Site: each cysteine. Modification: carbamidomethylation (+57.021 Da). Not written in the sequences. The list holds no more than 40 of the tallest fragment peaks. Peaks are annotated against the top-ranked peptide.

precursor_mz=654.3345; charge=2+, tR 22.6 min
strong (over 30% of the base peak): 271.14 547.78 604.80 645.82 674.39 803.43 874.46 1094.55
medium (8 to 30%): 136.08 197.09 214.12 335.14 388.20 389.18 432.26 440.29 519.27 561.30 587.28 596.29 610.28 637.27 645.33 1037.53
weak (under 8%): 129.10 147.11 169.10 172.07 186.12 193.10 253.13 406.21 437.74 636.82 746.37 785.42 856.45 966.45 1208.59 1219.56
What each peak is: 874.46 -> y7; 1094.55 -> y9; 604.80 -> y10 2+; 803.43 -> y6; 547.78 -> y9 2+; 674.39 -> y5; 645.82 -> parent-NH3 2+; 271.14 -> b3; 214.12 -> b2; 561.30 -> y4; 645.33 -> parent-H2O 2+; 1037.53 -> y8; 136.08 -> imm. Y; 432.26 -> y3; 596.29 -> y10-NH3 2+; 519.27 -> y8 2+; 335.14 -> int(NGY); 197.09 -> b2-NH3; 1208.59 -> y10; 437.74 -> y7 2+; 785.42 -> y6-H2O; 147.11 -> y1; 856.45 -> y7-H2O; 172.07 -> int(NG); 129.10 -> y1-H2O; 253.13 -> b3-H2O; 186.12 -> a2
ID: VNGYAEIEREK
Conf.: 99%
Formula: C56H90N16O20; Calculated mass: 1306.6517 Da; Matched intensity: 83%; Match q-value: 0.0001; Source protein: ATP synthase subunit b, chloroplastic (atpF, P08214); Protein positions: 86-96; Observed mass: 1306.654 Da; Order taken from the database: R9-E10

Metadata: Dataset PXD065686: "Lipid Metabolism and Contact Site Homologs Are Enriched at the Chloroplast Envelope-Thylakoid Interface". Sample source (organism): Lathyrus oleraceus. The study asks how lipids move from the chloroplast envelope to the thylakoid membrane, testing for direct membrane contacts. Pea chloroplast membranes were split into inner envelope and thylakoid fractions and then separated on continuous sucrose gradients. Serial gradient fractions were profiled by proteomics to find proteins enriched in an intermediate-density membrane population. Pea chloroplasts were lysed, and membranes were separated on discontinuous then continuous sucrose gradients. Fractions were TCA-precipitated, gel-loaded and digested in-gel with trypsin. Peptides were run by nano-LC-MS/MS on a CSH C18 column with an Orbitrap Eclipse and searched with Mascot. Experimental condition: material: chloroplast membrane fraction; extract: sucrose gradient membrane fraction, in-gel tryptic digest. Protein digestion was performed with trypsin. The measurements were made on Orbitrap Eclipse.